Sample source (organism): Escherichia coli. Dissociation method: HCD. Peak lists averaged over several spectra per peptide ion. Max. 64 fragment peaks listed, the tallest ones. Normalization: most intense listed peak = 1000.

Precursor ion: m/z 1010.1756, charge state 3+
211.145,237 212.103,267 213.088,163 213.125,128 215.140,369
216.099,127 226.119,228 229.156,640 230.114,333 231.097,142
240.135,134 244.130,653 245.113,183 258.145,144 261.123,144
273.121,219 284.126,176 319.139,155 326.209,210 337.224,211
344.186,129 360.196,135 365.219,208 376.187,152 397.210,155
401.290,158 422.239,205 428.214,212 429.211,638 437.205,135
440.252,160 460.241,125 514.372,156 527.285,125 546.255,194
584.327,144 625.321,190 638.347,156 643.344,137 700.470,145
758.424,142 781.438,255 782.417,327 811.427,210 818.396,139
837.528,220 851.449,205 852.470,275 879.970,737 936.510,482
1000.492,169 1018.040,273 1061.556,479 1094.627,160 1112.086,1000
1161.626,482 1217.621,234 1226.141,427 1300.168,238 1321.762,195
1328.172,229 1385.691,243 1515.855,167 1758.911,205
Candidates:
1. LTNGF(+44.99)EVTSYIGGEGHNLQEHSVILIR [99%]
PTMs: nitration on F5 | Formula: C132H206N38O44 | Calculated monoisotopic mass: 3027.5050 Da | Matched intensity: 40% | Backbone bonds with an ion: 16 of 26 | Protein: Small ribosomal subunit protein uS12 (rpsL, P0A7S3) | Residues: 57-83 | Taxon: Escherichia coli | Residues the ladder does not order: L1-T2, N3-F5, G13-E14, G15-H16, N17-L18, Q19-E20, S22-V23, L25-R27
Peak labels: 401.290 = y3 +LIR, 514.372 = y4 +I, 700.470 = y6 +SV, 837.528 = y7 +H, 1094.627 = y9 +QE, 1321.762 = y11 +NL, 1515.855 = y13 +GH, 758.424 = y13^2, 851.449 = y15^2 +GE, 1758.911 = y16 +G, 879.970 = y16^2, 936.510 = y17^2 +I, 1018.040 = y18^2 +Y, 1061.556 = y19^2 +S, 1112.086 = y20^2 +T, 1161.626 = y21^2 +V, 1226.141 = y22^2 +E, 215.140 = b2 +LT, 1217.621 = y22-17^2, 273.121 = int(TNG)